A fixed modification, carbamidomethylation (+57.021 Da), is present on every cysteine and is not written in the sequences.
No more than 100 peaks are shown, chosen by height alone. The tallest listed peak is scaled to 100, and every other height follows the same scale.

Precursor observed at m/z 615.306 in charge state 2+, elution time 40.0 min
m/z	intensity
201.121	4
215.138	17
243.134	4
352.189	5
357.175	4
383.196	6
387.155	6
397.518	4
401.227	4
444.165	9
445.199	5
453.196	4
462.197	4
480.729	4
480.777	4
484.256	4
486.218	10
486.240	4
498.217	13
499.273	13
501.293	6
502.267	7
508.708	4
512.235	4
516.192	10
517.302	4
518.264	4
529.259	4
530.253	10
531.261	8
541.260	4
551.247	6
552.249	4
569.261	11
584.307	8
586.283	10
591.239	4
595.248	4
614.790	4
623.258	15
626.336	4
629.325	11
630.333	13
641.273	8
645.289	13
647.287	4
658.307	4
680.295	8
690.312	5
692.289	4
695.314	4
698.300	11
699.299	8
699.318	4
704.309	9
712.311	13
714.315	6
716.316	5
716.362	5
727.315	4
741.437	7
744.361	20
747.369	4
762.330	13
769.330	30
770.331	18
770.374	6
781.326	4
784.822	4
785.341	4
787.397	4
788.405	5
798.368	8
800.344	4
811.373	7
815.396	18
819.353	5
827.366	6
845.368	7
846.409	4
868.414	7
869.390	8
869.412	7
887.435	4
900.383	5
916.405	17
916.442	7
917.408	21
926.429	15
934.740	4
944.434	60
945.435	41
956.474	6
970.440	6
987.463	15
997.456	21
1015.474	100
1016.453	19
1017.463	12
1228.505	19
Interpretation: VFGPVEDAEAPV
Estimated confidence: 99%
Not ruled out: nothing close
Molecular formula: C56H84N12O19
Share of listed intensity explained: 36%
Cleavages seen: 6 of 11
Source protein: Octanoyltransferase (lipB, Q9A6B8)
Neutral mass: 1228.597 Da
Order taken from the database: V1-G3, P4-E6, P11-V12
Ion assignments:
b10: 1015.474
b9: 944.434
b9 13C: 945.435
b10-H2O: 997.456
b7: 744.361
b8: 815.396
y2: 215.138
y9: 926.429
y7-H2O: 712.311
b6: 629.325
internal PVEDAE: 641.273
y8-H2O: 811.373
a9: 916.442
a7: 716.362
a8: 787.397
internal PVEDA: 512.235

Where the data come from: Species sampled: Caulobacter vibrioides NA1000. Recorded for this sample: strain: NA1000; medium: PYE. Enzyme: trypsin. MS used: timsTOF Pro.